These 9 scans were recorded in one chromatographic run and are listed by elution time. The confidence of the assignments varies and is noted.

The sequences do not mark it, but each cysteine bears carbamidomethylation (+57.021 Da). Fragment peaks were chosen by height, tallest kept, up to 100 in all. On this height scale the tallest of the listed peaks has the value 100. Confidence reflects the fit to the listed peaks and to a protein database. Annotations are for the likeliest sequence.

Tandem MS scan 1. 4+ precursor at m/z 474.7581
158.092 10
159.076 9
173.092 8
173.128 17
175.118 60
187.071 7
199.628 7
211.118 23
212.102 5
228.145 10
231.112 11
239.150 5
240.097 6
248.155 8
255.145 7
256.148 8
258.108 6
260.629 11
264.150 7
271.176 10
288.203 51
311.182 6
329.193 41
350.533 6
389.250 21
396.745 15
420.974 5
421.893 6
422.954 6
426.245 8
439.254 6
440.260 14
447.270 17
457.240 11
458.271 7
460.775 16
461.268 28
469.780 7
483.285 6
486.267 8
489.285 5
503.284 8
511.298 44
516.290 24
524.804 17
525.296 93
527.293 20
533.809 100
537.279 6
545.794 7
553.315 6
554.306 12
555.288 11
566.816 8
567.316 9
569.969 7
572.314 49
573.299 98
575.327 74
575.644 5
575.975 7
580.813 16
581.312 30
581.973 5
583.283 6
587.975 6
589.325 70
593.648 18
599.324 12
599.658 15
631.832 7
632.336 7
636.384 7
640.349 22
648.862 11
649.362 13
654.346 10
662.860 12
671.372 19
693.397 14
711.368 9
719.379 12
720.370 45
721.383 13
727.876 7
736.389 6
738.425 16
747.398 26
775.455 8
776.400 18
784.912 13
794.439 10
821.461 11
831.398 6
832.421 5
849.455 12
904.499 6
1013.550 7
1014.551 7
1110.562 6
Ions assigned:
- y1 +R, 175.118
- y2 +I, 288.203
- y3 +T, 389.250
- y4 +S(-h2o), 458.271
- y5 +N, 572.314
- y6 +F, 719.379
- b2 +TA, 173.092
- b3 +R, 329.193
- b4 +P, 426.245
- b6 +PL, 636.384
- b7²⁺ +R, 396.745
- b8²⁺ +E, 461.268
- b9²⁺ +Q, 525.296
- b9³⁺, 350.533
- b10²⁺ +Q, 589.325
- b11²⁺ +F, 662.860
- y1-NH3, 158.092
- y2-NH3, 271.176
- y4-H2O, 440.260
- y5-H2O, 554.306
- y5-NH3, 555.288
- b3-H2O, 311.182
- b7-NH3, 775.455
- b8-NH3, 904.499
- b9-H2O²⁺, 516.290
- b10-NH3²⁺, 580.813
- b11-NH3²⁺, 654.346
- b12-NH3²⁺, 711.368
- AR internal, 228.145
- EQ-H2O internal, 240.097
- EQ internal, 258.108
- LREQ internal, 527.293
Top hit: TARPPLREQQFNS(-h2o)TIR (prob. 0.85); or TARPPLREQQFNST(-h2o)IR (prob. 0.05)
The site of the modification is ambiguous.
Calculated monoisotopic mass: 1895.0126 Da

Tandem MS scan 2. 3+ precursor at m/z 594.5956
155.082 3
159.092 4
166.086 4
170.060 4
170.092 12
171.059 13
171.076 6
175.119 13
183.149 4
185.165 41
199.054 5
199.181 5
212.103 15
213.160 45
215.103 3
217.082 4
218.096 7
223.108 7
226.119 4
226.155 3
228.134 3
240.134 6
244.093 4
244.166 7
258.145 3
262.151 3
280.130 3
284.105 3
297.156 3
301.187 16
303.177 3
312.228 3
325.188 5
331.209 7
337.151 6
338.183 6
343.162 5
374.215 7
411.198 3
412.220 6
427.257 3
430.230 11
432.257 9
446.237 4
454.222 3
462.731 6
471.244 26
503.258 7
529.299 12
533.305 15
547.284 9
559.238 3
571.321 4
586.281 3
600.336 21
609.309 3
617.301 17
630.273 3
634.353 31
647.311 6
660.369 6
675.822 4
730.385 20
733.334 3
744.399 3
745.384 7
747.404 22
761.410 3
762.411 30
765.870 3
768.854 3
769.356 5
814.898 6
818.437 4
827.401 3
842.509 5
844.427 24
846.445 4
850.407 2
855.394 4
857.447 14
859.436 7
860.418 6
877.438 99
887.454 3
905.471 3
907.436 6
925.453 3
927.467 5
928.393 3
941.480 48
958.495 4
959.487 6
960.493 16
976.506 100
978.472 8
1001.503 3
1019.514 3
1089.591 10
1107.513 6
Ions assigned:
- y1 +R, 175.119
- y2 +Q, 303.177
- y7, 744.399
- y10-H2O, 927.467
Top hit: GGGSCSGSAGGGGSGSLPSQR with an M+2 precursor (prob. 0.65)

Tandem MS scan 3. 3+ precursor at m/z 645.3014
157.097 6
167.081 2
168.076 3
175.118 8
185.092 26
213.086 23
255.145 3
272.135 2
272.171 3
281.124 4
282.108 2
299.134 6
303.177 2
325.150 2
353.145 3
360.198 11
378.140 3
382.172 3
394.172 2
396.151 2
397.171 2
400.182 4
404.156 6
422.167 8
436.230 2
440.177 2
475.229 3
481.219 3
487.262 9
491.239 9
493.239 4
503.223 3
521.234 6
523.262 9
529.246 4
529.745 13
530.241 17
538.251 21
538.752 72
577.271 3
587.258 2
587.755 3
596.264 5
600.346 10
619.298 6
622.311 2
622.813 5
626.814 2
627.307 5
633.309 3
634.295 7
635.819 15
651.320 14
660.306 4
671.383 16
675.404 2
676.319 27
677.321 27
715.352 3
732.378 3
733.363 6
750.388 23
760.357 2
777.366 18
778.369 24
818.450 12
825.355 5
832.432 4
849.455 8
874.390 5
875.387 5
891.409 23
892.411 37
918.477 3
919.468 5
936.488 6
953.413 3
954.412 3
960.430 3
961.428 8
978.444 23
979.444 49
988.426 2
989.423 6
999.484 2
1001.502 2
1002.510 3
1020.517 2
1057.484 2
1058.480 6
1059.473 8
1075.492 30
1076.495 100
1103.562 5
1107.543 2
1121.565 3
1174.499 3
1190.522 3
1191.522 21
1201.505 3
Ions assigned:
- y1 +R, 175.118
- y2 +P, 272.171
- y4 +SQ, 487.262
- y5 +L, 600.346
- y6 +A, 671.383
- y7 +F, 818.450
- b4, 577.271
- b6 +TM(ox), 825.355
- b7 +Q, 953.413
- y2-NH3, 255.145
- b5-H2O, 660.306
- b7+i, 954.412
Top hit: QRYETM(ox)QCFALSQPR with an M+3 precursor (prob. 0.85)
Calculated monoisotopic mass: 1929.8826 Da

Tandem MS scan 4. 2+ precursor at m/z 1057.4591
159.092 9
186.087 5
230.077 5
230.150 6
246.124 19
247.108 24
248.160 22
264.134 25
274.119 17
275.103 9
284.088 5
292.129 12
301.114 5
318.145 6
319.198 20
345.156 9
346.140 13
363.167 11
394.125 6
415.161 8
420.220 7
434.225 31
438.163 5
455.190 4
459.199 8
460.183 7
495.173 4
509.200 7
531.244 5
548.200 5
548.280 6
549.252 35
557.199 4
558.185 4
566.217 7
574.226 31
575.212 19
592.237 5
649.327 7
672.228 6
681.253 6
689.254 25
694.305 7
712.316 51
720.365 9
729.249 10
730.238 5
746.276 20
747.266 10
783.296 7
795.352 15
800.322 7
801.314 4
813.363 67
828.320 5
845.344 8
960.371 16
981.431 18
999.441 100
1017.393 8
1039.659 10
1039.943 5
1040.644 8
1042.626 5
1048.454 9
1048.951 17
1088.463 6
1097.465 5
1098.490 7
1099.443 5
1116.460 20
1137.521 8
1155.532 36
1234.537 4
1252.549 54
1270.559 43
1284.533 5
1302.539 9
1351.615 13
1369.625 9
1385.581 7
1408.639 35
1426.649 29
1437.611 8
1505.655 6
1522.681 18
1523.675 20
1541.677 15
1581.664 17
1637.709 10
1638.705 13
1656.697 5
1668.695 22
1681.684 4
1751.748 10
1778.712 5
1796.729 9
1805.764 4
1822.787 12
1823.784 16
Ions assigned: -
Top hit: unidentified

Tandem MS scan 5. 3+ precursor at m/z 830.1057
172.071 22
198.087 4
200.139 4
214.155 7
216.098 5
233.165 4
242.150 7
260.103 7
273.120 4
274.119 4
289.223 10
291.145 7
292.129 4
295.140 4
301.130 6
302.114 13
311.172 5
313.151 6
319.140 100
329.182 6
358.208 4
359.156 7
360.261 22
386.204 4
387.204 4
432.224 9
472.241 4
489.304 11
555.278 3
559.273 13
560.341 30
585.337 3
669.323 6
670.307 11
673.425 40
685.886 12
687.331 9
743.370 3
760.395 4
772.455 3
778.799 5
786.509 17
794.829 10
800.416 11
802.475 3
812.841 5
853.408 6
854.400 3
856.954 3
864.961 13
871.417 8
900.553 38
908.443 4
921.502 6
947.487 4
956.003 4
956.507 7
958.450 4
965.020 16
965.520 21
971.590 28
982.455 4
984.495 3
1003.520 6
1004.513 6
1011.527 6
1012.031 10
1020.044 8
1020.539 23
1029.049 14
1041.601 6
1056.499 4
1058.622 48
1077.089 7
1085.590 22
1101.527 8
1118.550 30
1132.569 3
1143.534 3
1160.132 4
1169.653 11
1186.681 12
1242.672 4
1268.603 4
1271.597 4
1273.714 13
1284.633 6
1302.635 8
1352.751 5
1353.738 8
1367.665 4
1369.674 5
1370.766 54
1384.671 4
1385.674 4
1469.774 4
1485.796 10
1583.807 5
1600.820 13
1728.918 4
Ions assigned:
- y2 +K(me)K, 289.223
- y3 +A, 360.261
- y4 +E, 489.304
- y5 +A, 560.341
- y6 +L, 673.425
- y7 +L, 786.509
- y8 +N, 900.553
- y9 +A, 971.590
- y10 +S, 1058.622
- y11 +Q, 1186.681
- y12 +S, 1273.714
- y13 +P, 1370.766
- y13²⁺, 685.886
- y14 +D, 1485.796
- y15 +D, 1600.820
- y16 +K, 1728.918
- y16²⁺, 864.961
- y17²⁺ +L, 921.502
- y18²⁺ +S, 965.020
- y19²⁺ +Q, 1029.049
- y20²⁺ +I, 1085.590
- b2 +NG, 172.071
- b3 +F, 319.140
- b4 +I, 432.224
- b7 +QSL, 760.395
- b9 +KD, 1003.520
- b10 +D, 1118.550
- b12 +PS, 1302.635
- b17²⁺, 908.443
- y10-NH3, 1041.601
- y11-NH3, 1169.653
- y11-NH3²⁺, 585.337
- y13-H2O, 1352.751
- y13-NH3, 1353.738
- y15-NH3, 1583.807
- y18-NH3²⁺, 956.507
- y19-H2O²⁺, 1020.044
- y19-NH3²⁺, 1020.539
- b3-H2O, 301.130
- b3-NH3, 302.114
- b7-NH3, 743.370
- b10-NH3, 1101.527
- b12-H2O, 1284.633
- a3, 291.145
- QS-H2O internal, 198.087
- AK(me) internal, 214.155
- QS internal, 216.098
- IQ internal, 242.150
- SAN internal, 273.120
- PSQ-H2O internal, 295.140
- IQS-H2O internal, 311.172
- PSQ internal, 313.151
- IQS internal, 329.182
- KDD internal, 359.156
- SANL internal, 386.204
- LKDD internal, 472.241
- y18²⁺+i, 965.520
Top hit: NGFIQSLKDDPSQSANLLAEAK(me)K (prob. 0.80); or NGFIQSLKDDPSQSANLLAEAKK(me) (prob. 0.10)
The site of the modification is ambiguous.

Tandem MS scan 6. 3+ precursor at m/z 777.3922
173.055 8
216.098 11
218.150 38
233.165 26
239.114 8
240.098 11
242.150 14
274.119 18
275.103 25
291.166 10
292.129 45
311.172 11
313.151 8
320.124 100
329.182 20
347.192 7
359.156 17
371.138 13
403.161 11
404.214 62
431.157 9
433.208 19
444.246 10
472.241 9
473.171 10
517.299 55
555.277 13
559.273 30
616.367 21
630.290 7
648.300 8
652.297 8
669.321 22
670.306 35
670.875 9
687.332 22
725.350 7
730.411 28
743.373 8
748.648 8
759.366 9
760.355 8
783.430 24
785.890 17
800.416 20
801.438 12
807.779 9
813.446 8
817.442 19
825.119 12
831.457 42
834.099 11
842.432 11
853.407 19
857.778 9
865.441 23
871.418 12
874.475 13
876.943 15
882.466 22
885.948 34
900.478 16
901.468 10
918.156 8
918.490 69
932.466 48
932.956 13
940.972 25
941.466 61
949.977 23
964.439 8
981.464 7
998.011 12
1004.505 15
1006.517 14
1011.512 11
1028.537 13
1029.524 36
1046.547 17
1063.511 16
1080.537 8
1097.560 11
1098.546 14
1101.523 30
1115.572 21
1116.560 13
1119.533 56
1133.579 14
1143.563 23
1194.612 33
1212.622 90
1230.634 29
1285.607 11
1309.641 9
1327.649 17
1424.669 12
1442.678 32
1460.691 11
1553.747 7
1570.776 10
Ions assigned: -
Top hit: not identified

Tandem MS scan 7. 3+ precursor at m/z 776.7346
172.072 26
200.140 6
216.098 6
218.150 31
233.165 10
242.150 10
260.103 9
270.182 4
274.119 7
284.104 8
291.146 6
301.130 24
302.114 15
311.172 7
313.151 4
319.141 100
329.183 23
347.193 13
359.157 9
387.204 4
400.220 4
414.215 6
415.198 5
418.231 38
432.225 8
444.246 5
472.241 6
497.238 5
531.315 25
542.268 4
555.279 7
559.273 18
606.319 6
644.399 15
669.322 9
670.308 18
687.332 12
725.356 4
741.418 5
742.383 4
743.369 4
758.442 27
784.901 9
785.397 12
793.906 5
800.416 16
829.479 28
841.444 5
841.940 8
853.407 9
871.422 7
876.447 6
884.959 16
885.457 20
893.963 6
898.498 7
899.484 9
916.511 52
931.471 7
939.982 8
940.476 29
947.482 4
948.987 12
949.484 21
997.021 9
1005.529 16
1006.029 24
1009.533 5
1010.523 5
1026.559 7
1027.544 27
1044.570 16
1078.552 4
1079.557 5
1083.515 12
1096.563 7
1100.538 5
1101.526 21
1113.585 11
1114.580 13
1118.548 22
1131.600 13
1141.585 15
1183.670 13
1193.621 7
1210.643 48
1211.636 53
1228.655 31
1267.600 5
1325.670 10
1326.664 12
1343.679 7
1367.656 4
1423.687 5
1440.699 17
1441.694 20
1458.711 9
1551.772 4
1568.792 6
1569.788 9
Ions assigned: -
Top hit: no peptide assigned

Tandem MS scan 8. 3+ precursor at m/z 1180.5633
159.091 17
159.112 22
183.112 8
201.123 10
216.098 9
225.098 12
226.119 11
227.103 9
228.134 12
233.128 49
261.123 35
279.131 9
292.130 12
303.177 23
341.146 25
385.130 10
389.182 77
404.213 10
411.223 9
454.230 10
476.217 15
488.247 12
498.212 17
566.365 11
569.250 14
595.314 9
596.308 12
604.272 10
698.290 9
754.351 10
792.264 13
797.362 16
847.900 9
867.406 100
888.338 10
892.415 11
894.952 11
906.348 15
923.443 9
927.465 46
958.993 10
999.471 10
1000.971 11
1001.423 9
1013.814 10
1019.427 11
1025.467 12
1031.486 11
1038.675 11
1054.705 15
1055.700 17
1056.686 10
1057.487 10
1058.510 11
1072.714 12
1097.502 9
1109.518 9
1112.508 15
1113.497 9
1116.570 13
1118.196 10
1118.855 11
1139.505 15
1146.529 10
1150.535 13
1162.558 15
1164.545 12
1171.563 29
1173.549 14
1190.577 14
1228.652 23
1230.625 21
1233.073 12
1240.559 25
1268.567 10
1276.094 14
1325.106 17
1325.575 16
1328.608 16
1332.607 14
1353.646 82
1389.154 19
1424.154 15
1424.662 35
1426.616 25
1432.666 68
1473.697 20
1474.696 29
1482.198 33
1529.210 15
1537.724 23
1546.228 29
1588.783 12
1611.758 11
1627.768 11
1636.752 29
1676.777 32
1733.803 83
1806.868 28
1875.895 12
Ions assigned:
- y4²⁺, 261.123
- y9, 1139.505
- y11 +AD, 1325.575
- y12 +T, 1426.616
- y14 +PL, 1636.752
- y15 +P, 1733.803
- y15²⁺, 867.406
- b2 +SH, 225.098
- b3 +C, 385.130
- b4 +I, 498.212
- b5 +A, 569.250
- b6 +E, 698.290
- b7 +V, 797.362
- b11, 1240.559
- b12 +I, 1353.646
- b16, 1806.868
- y3-NH3, 389.182
- PEN internal, 341.146
- AIPE internal, 411.223
- IPEN internal, 454.230
Top hit: SHCIAEVEKDAIPENLPPLTADFAEDK(fo)DVCK (prob. 0.40); or SHCIAEVEKDAIPENLPPLTADFAEDKDVCK(fo) (prob. 0.25)
The site of the modification is ambiguous.

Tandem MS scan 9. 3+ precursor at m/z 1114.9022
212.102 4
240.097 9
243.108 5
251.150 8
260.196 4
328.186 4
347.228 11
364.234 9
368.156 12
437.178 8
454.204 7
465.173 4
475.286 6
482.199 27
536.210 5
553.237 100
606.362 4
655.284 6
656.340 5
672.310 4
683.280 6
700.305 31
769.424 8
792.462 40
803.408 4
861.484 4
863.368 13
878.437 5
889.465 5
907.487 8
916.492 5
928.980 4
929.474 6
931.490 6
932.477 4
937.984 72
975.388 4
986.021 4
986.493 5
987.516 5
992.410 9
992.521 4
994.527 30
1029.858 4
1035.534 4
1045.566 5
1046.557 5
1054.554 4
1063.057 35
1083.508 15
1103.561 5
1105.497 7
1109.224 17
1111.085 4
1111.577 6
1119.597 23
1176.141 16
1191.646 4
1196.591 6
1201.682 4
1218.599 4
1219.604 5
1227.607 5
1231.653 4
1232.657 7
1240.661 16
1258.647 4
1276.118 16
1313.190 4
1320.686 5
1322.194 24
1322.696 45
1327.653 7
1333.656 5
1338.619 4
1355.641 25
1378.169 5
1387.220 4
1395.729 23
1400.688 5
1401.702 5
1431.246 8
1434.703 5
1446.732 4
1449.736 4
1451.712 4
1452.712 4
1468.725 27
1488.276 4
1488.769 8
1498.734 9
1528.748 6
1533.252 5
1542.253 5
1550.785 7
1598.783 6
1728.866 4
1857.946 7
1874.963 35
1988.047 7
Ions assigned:
- y2 +LK, 260.196
- y3 +S, 347.228
- y4 +Q, 475.286
- y7 +GFI, 792.462
- y8 +N(-nh3), 889.465
- y9 +R, 1045.566
- y16²⁺, 928.980
- y21²⁺, 1231.653
- y22²⁺ +Y, 1313.190
- b20²⁺, 1227.607
- b21²⁺ +N(-nh3), 1276.118
- b23²⁺ +GF, 1378.169
- b24²⁺ +I, 1434.703
- b25²⁺ +Q, 1498.734
- b26²⁺ +S, 1542.253
- b27²⁺ +L, 1598.783
- b2-H2O, 240.097
- b3-H2O, 368.156
- b4-H2O, 482.199
- b5-H2O, 553.237
- b6-H2O, 700.305
- b7-H2O, 863.368
- b8-H2O, 992.410
- b9-H2O, 1105.497
- b11-H2O, 1355.641
- b12-H2O, 1468.725
- b26-H2O²⁺, 1533.252
- precursor-NH3³⁺, 1109.224
- ILH internal, 364.234
- y16²⁺+i, 929.474
Top hit: EQQNAFYEILHLPNLTEEQRN(-nh3)GFIQSLK (prob. 0.35)

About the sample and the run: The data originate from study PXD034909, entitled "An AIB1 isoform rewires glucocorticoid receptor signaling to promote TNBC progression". Species sampled: Homo sapiens. The digestion used trypsin. Note that the data were acquired on Orbitrap Fusion Lumos with HCD fragmentation.